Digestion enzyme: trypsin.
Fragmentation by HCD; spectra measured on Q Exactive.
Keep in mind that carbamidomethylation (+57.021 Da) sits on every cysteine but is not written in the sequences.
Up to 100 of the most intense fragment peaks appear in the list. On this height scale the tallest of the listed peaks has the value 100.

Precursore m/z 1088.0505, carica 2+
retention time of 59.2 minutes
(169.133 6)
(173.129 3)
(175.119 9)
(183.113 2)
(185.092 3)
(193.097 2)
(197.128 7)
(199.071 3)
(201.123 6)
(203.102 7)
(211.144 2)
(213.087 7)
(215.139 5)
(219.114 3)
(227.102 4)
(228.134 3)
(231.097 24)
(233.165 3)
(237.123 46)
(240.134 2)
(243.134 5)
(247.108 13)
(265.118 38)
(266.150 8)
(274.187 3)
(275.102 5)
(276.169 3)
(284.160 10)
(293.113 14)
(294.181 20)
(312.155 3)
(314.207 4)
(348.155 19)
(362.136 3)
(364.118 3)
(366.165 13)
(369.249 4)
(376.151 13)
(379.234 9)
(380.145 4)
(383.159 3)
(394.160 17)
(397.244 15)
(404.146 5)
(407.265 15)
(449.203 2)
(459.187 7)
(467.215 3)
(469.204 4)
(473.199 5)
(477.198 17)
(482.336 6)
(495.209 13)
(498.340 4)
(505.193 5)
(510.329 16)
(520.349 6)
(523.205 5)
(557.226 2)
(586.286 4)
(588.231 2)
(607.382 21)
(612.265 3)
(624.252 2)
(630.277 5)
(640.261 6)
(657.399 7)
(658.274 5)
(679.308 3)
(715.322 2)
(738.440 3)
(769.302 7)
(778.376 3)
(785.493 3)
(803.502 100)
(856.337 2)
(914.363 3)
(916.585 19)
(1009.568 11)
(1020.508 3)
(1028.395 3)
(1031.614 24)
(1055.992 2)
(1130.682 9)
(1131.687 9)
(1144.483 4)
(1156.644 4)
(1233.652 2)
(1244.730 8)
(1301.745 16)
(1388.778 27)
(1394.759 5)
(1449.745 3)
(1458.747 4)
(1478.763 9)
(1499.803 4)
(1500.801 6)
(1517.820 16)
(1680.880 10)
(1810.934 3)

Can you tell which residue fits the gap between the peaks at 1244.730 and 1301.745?
Gap: 57.015 | Match: glycine (G) | Residue mass: 57.021

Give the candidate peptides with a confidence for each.
- TYTEYESGNVDIPVSLLFK	99%

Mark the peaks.
y2 = 294.181, y3 = 407.265, y4 = 520.349, y5 = 607.382, y7 = 803.502, y8 = 916.585, y9 = 1031.614, y10 = 1130.682, y11 = 1244.730, y12 = 1301.745, y13 = 1388.778, y14 = 1517.820, y15 = 1680.880, b2 = 265.118, b3 = 366.165, b4 = 495.209, b5 = 658.274, b10 = 1144.483, y2-H2O = 276.169, y7-H2O = 785.493, y14-H2O = 1499.803, y14-NH3 = 1500.801, b2-H2O = 247.108, b3-H2O = 348.155, b4-H2O = 477.198, b5-H2O = 640.261, b6-H2O = 769.302, b7-H2O = 856.337, a2 = 237.123, a4 = 467.215, a5 = 630.277, internal PV-CO = 169.133, internal SL-CO = 173.129, internal SL-H2O = 183.113, internal PV = 197.128, internal SL = 201.123, internal TE-CO = 203.102, internal IP = 211.144, internal TE-H2O = 213.087, internal TE = 231.097, internal PVS-H2O = 266.150, internal EY-H2O = 275.102, internal PVS = 284.160, internal EY = 293.113, internal SLL = 314.207, internal YES-H2O = 362.136, internal YTE-H2O = 376.151, internal YES = 380.145, internal YTE = 394.160, internal IPVS = 397.244, internal PVSLL = 510.329, internal TEYE = 523.205, internal YTEY = 557.226, internal PVSLLF = 657.399, y10 iso1 = 1131.687

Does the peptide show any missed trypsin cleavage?
None.

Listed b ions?
b2, b3, b4, b5 and b10.

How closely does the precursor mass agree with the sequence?
The calculated m/z equals 1088.0464; accordingly, the error equals +3.7 ppm.